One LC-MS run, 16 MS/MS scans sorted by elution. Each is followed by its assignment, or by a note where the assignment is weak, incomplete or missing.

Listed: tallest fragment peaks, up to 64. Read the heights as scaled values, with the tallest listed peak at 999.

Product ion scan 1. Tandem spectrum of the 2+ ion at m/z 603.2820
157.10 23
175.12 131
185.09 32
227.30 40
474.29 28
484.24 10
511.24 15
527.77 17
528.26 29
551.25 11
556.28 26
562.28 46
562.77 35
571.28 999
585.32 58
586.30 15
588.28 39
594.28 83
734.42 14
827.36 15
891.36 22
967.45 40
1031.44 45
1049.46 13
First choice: SPLGEEM(ox)RDR
P(correct): 0.70
Fragment ions:
175.12 → y1
511.24 → y8 2+
185.09 → b2
484.24 → b5
1031.44 → b9
891.36 → y7-NH3
551.25 → y9-NH3 2+
967.45 → b9-CH4SO
157.10 → a2
571.28 → prec-CH4SO 2+
594.28 → prec-H2O 2+

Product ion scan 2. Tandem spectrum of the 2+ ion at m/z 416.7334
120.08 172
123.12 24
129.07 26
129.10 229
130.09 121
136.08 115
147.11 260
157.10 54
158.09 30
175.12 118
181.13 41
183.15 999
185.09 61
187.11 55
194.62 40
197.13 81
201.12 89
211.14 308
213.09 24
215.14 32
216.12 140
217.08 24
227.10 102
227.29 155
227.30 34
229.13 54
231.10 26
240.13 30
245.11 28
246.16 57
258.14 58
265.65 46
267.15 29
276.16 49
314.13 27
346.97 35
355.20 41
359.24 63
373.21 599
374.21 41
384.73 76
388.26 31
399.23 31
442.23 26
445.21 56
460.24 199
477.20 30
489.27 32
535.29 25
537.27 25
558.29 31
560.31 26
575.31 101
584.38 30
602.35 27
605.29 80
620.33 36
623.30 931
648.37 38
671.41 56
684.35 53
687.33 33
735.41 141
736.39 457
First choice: PSLM(ox)IQK
P(correct): 0.90
Modified residues: oxidation on M4
Precursor error: -0.2 ppm
Bond coverage: 6 of 6
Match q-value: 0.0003
Taxon: Homo sapiens
Fragment ions:
147.11 → y1
388.26 → y3
535.29 → y4
648.37 → y5
735.41 → y6
185.09 → b2
445.21 → b4
558.29 → b5
129.10 → y1-H2O
130.09 → y1-NH3
258.14 → y2-NH3
584.38 → y5-CH4SO
671.41 → y6-CH4SO
157.10 → a2
384.73 → prec-CH4SO 2+

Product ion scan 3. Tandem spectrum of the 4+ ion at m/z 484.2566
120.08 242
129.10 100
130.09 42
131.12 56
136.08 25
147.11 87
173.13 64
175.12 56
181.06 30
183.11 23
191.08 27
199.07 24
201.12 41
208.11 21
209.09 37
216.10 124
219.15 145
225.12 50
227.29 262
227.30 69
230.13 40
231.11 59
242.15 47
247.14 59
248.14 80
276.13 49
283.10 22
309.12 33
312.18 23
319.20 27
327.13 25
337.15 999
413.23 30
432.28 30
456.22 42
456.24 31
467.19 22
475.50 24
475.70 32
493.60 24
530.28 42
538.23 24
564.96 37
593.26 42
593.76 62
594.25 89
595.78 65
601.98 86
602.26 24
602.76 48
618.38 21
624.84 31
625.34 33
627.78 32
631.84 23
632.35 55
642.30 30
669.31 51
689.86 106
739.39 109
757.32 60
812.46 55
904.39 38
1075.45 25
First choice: IQSQVDSQHVGHSVLTAK
P(correct): 0.99
Modified residues: none
Precursor error: -2.3 ppm
Bond coverage: 9 of 17
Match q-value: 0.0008
Taxon: Homo sapiens
Fragment ions:
147.11 → y1
319.20 → y3
432.28 → y4
618.38 → y6
812.46 → y8
632.35 → y12 2+
689.86 → y13 2+
739.39 → y14 2+
564.96 → y16 3+
242.15 → b2
129.10 → y1-H2O
130.09 → y1-NH3
201.12 → y2-NH3
225.12 → b2-NH3

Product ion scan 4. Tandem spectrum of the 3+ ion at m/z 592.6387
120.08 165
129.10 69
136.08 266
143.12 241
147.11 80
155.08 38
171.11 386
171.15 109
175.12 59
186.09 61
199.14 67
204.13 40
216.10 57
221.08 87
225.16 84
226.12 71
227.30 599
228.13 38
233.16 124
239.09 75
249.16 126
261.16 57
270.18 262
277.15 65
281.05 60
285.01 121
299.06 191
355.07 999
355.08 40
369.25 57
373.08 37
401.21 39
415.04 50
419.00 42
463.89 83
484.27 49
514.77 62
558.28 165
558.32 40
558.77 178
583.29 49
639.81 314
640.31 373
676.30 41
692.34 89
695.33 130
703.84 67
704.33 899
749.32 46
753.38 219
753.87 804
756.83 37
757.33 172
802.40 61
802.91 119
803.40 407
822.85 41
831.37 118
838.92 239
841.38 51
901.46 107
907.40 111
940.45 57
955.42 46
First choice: VAVVQ(deam)YSGTGQQRPER
P(correct): 0.80
Also possible: VAVVQYSGTGQ(deam)QRPER (prob. 0.05); VAVVQYSGTGQQ(deam)RPER (prob. 0.05)
The fragments leave the site open.
Taxon: Homo sapiens
Fragment ions for the first candidate:
175.12 → y1
401.21 → y3
514.77 → y9 2+
558.28 → y10 2+
639.81 → y11 2+
704.33 → y12 2+
753.87 → y13 2+
803.40 → y14 2+
838.92 → y15 2+
171.11 → b2
270.18 → b3
369.25 → b4
695.33 → y12-H2O 2+
143.12 → a2
171.15 → int(VV-CO)
186.09 → int(GQ)
199.14 → int(VV)
216.10 → int(GTG)
136.08 → imm. Y

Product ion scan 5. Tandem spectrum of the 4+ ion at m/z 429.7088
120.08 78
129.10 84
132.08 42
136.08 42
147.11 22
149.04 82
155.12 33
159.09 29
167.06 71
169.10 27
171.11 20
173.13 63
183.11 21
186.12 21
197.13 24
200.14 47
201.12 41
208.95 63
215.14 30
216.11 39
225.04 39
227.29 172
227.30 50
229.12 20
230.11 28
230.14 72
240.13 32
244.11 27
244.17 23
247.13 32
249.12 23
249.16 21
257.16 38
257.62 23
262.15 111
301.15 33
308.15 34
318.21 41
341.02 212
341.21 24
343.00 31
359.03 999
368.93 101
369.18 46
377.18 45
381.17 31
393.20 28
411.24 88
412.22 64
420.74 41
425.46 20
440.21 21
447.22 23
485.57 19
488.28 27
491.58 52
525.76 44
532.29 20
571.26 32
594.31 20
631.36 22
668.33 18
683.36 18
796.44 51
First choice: GWHWVGAHTLGHN(deam)SR
P(correct): 0.90
Modified residues: deamidation on N13
Precursor error: -0.9 ppm
Bond coverage: 9 of 14
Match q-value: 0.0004
Taxon: Homo sapiens
Fragment ions:
262.15 → y2
377.18 → y3
257.62 → y4 2+
571.26 → y5
393.20 → y7 2+
308.15 → y8 3+
525.76 → y10 2+
668.33 → y12 2+
491.58 → y13 3+
368.93 → y13 4+
244.11 → b2
381.17 → b3
447.22 → b12 3+
216.11 → a2
425.46 → prec-NH3 4+
159.09 → imm. W
369.18 → y13 4+ isotope

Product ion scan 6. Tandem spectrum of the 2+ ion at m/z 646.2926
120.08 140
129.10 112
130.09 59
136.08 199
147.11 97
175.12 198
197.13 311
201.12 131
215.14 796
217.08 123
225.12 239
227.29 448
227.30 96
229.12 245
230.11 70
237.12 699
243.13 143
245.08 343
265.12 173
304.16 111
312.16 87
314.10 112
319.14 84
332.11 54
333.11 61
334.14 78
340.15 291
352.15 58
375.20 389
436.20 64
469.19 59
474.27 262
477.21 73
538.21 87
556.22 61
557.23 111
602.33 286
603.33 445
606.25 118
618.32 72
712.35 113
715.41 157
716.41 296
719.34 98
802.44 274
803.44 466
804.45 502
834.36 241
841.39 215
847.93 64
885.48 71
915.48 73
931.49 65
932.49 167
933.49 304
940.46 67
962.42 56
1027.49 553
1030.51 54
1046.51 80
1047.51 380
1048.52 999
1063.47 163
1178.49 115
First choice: IDTQDIEASHY
P(correct): 0.90
Modified residues: none
Precursor error: -1.7 ppm
Bond coverage: 8 of 10
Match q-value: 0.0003
Taxon: Homo sapiens
Fragment ions:
319.14 → y2
477.21 → y4
606.25 → y5
719.34 → y6
834.36 → y7
962.42 → y8
1063.47 → y9
1178.49 → y10
229.12 → b2
312.16 → b3-H2O
556.22 → b5-NH3
201.12 → a2
136.08 → imm. Y

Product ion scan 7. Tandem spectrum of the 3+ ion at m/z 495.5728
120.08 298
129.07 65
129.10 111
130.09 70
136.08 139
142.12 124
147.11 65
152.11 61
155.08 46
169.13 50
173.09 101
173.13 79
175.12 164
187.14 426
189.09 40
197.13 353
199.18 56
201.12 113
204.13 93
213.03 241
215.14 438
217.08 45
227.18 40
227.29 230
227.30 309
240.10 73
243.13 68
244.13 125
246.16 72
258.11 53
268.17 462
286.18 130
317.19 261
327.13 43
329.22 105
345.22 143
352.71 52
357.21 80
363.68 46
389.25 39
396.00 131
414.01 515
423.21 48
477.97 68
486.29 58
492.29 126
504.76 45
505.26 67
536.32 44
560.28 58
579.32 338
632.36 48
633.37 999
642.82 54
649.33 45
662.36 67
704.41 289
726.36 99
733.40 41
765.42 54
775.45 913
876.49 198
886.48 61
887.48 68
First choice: Q(deam)QSLETAM(ox)SFVAR
P(correct): 0.60
Also possible: QQ(deam)SLETAM(ox)SFVAR (prob. 0.30)
The fragments leave the site open.
Taxon: Homo sapiens
Fragment ions for the first candidate:
175.12 → y1
246.16 → y2
345.22 → y3
492.29 → y4
579.32 → y5
726.36 → y6
363.68 → y6 2+
258.11 → b2
662.36 → y6-CH4SO
733.40 → y7-CH4SO
240.10 → b2-H2O
327.13 → b3-H2O
120.08 → imm. F

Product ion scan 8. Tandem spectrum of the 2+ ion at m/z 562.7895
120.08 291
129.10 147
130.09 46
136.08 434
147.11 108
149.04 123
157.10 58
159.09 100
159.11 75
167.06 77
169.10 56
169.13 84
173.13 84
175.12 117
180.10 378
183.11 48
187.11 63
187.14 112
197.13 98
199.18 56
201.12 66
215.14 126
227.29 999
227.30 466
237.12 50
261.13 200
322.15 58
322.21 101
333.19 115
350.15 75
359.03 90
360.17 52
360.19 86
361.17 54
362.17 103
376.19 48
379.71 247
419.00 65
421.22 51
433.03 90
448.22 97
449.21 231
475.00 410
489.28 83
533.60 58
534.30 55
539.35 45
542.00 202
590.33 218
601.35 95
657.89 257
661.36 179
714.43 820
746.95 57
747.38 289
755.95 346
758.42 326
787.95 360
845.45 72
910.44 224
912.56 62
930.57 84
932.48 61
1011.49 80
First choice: LTYWIDGTR
P(correct): 0.95
Modified residues: none
Precursor error: -1.6 ppm
Bond coverage: 6 of 8
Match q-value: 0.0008
Taxon: Homo sapiens
Fragment ions:
175.12 → y1
333.19 → y3
448.22 → y4
747.38 → y6
910.44 → y7
1011.49 → y8
215.14 → b2
197.13 → b2-H2O
360.19 → b3-H2O
187.14 → a2
136.08 → imm. Y
159.09 → imm. W

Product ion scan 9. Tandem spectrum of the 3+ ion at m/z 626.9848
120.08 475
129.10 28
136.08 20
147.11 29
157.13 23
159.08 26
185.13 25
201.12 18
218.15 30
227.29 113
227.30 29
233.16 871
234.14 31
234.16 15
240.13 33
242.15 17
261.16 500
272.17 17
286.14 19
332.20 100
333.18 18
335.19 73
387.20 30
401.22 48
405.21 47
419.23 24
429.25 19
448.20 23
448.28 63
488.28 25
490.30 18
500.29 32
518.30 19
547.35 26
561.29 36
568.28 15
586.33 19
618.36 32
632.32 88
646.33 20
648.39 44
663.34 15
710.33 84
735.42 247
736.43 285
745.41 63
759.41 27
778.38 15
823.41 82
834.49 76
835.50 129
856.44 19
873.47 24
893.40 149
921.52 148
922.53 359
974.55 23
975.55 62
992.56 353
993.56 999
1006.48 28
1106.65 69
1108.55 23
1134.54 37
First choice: YRITEN(deam)DIQIALDDAK
P(correct): 0.90
Modified residues: deamidation on N6
Precursor error: -2.4 ppm
Bond coverage: 11 of 15
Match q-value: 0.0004
Taxon: Homo sapiens
Fragment ions:
147.11 → y1
218.15 → y2
333.18 → y3
448.20 → y4
561.29 → y5
632.32 → y6
745.41 → y7
873.47 → y8
663.34 → b5
778.38 → b6
893.40 → b7
1006.48 → b8
1134.54 → b9
129.10 → y1-H2O
201.12 → y2-NH3
856.44 → y8-NH3
136.08 → imm. Y

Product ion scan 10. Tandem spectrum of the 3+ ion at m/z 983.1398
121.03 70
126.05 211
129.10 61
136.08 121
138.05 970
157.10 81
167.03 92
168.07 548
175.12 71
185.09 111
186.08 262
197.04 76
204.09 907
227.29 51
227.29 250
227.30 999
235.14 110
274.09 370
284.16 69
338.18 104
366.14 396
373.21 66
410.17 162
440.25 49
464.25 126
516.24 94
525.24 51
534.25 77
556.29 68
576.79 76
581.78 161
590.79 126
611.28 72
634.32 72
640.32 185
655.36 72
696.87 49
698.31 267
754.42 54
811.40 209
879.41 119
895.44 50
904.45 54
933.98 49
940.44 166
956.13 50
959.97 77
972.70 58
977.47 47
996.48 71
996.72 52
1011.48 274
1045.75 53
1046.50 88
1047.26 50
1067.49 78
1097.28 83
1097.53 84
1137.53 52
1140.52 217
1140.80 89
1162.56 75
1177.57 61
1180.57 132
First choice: IMDRM(diox)TVSTLVLGEGATEAEISM(ox)TSTR
P(correct): 0.45
Also possible: IM(diox)DRMTVSTLVLGEGATEAEISM(ox)TSTR (prob. 0.40)
The fragments leave the site open.
Taxon: Homo sapiens
Fragment ions for the first candidate:
175.12 → y1
464.25 → y4
611.28 → y5
698.31 → y6
811.40 → y7
940.44 → y8
1011.48 → y9
1140.52 → y10
879.41 → b7
1067.49 → b9
534.25 → b9 2+
1180.57 → b10
590.79 → b10 2+
640.32 → b11 2+
696.87 → b12 2+
904.45 → b17 2+
634.32 → y6-CH4SO
1177.57 → y11-CH4SO
525.24 → b9-H2O 2+
1162.56 → b10-H2O
581.78 → b10-H2O 2+
895.44 → b17-H2O 2+
959.97 → b18-H2O 2+
977.47 → prec-NH3 3+

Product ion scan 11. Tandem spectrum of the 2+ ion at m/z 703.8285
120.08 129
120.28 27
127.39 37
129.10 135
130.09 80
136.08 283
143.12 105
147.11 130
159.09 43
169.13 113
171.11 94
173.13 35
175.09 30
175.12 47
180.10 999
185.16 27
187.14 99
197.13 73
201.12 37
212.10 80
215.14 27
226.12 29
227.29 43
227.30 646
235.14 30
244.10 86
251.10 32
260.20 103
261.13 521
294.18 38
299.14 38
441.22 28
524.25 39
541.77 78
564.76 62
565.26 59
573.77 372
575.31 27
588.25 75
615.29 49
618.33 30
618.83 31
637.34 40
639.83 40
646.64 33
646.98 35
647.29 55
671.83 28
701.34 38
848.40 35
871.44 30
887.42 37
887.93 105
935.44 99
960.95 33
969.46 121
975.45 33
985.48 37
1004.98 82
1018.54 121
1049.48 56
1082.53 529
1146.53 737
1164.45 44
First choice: IM(ox)PNSFIM(diox)MFK
P(correct): 0.55
Also possible: IM(ox)PNSFIMM(diox)FK (prob. 0.35)
The fragments leave the site open.
Taxon: Homo sapiens
Fragment ions for the first candidate:
147.11 → y1
294.18 → y2
588.25 → y4
701.34 → y5
848.40 → y6
935.44 → y7
1049.48 → y8
1146.53 → y9
573.77 → y9 2+
647.29 → y10 2+
261.13 → b2
129.10 → y1-H2O
130.09 → y1-NH3
564.76 → y9-H2O 2+
565.26 → y9-NH3 2+
615.29 → y10-CH4SO 2+
197.13 → b2-CH4SO
671.83 → prec-CH4SO 2+
299.14 → int(PNS)
120.08 → imm. F

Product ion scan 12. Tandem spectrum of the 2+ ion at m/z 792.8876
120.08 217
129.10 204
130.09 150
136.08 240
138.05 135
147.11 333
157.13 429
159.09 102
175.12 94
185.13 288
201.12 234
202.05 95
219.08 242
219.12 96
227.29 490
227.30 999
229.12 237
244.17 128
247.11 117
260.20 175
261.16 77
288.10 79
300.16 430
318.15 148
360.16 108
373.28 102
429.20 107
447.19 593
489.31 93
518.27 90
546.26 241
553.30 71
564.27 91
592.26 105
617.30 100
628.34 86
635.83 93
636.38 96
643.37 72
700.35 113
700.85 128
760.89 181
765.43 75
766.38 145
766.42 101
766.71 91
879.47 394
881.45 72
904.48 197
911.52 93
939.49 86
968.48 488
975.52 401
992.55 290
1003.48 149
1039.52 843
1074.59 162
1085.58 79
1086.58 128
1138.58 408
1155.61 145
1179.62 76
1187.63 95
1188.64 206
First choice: DLAM(ox)VASDMM(diox)VLLK
P(correct): 0.50
Also possible: DLAM(ox)VASDM(diox)MVLLK (prob. 0.40)
The fragments leave the site open.
Taxon: Homo sapiens
Fragment ions for the first candidate:
147.11 → y1
260.20 → y2
373.28 → y3
766.42 → y6
881.45 → y7
968.48 → y8
1039.52 → y9
1138.58 → y10
229.12 → b2
300.16 → b3
447.19 → b4
546.26 → b5
617.30 → b6
129.10 → y1-H2O
130.09 → y1-NH3
553.30 → b6-CH4SO
201.12 → a2
518.27 → a5
760.89 → prec-CH4SO 2+
318.15 → int(AM(ox)V)

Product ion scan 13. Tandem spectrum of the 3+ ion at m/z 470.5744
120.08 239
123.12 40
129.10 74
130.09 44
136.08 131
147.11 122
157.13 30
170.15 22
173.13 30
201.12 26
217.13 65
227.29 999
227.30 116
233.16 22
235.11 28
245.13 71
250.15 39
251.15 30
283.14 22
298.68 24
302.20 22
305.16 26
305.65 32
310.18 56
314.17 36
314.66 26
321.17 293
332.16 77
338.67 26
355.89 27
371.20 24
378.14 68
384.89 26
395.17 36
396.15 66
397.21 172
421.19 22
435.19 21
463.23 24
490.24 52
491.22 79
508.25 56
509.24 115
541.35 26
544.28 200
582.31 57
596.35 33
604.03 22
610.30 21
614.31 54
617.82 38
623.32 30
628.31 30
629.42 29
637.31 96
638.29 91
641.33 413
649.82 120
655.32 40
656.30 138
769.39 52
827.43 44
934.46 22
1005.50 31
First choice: EQ(deam)HLFLPFSYK
P(correct): 0.95
Modified residues: deamidation on Q2
Precursor error: -0.9 ppm
Bond coverage: 8 of 10
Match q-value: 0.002
Taxon: Homo sapiens
Fragment ions:
147.11 → y1
310.18 → y2
397.21 → y3
544.28 → y4
641.33 → y5
321.17 → y5 2+
396.15 → b3
509.24 → b4
656.30 → b5
769.39 → b6
129.10 → y1-H2O
130.09 → y1-NH3
623.32 → y5-H2O
378.14 → b3-H2O
491.22 → b4-H2O
638.29 → b5-H2O
628.31 → a5
217.13 → int(PF-CO)
235.11 → int(FS)
245.13 → int(PF)
251.15 → int(HL)
332.16 → int(PFS)
120.08 → imm. F
136.08 → imm. Y

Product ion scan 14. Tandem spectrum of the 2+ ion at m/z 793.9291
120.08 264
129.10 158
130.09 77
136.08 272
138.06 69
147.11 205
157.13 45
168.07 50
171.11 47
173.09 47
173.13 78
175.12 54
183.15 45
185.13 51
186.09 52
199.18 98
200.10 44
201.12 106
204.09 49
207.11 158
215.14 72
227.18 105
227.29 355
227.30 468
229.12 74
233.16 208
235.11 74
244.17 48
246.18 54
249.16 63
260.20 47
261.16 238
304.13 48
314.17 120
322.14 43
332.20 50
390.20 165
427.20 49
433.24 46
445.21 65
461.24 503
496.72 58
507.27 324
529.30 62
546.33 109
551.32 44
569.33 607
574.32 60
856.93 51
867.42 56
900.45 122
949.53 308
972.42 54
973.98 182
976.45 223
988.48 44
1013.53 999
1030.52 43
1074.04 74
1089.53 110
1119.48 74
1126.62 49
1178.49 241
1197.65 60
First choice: FLEAIPM(ox)SIPPEVK
P(correct): 0.90
Also possible: FLEAIP(ox)MSIPPEVK (prob. 0.10)
The fragments leave the site open.
Modified residues: oxidation on M7
Precursor error: +0.7 ppm
Bond coverage: 7 of 13
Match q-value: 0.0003
Taxon: Homo sapiens
Fragment ions for the first candidate:
147.11 → y1
246.18 → y2
569.33 → y5
1013.53 → y9
507.27 → y9 2+
1126.62 → y10
1197.65 → y11
261.16 → b2
390.20 → b3
461.24 → b4
574.32 → b5
129.10 → y1-H2O
130.09 → y1-NH3
551.32 → y5-H2O
949.53 → y9-CH4SO
233.16 → a2
433.24 → a4
546.33 → a5
157.13 → int(AI-CO)
173.13 → int(SI-CO)
185.13 → int(AI)
201.12 → int(SI)
229.12 → int(EV)
314.17 → int(LEA)
445.21 → int(IPM(ox)S)
120.08 → imm. F

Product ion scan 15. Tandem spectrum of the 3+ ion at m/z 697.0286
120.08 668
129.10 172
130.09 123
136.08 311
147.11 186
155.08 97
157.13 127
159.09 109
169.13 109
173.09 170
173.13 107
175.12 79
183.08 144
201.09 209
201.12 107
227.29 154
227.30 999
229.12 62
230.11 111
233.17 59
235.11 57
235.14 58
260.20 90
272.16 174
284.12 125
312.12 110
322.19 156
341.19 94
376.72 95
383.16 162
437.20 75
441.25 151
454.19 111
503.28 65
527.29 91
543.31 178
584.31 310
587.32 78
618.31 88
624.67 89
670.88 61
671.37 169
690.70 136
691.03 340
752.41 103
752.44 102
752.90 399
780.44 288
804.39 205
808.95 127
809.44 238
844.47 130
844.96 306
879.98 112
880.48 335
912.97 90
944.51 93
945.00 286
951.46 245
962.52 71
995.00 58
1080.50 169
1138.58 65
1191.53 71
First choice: EAEAAIYHLQ(deam)LFEELRR
P(correct): 0.80
Fragment ions:
175.12 → y1
671.37 → y10 2+
752.90 → y11 2+
809.44 → y12 2+
844.96 → y13 2+
880.48 → y14 2+
587.32 → y14 3+
945.00 → y15 2+
201.09 → b2
183.08 → b2-H2O
312.12 → b3-H2O
383.16 → b4-H2O
454.19 → b5-H2O
173.09 → a2
691.03 → prec-H2O 3+
120.08 → imm. F
136.08 → imm. Y

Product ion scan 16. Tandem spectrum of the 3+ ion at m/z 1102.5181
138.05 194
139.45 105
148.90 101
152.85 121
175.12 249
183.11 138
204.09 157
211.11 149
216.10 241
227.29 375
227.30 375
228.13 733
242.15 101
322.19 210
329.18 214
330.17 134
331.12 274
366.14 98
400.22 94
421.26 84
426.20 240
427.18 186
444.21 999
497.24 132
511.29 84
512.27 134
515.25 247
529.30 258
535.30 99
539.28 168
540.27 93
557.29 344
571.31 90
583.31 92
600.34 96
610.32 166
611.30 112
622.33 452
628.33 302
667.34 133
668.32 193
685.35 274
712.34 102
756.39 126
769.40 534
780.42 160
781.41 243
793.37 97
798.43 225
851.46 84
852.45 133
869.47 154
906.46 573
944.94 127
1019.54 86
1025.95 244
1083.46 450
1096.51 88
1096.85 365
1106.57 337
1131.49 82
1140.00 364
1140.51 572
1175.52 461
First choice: unknown

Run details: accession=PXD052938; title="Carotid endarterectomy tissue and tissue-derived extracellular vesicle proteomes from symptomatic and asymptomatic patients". The analysed material came from Homo sapiens. Carotid endarterectomy specimens from symptomatic and asymptomatic patients were dissected into the maximally diseased plaque zone and adjacent marginal zones. Extracellular vesicles were isolated from each region and profiled by label-free proteomics alongside a subset of intact tissues. The aim is to see how the plaque vesicle proteome differs by symptom status and tissue region. Proteins were subjected to digestion with trypsin. Which instrument and fragmentation? Orbitrap Exploris 480 and HCD.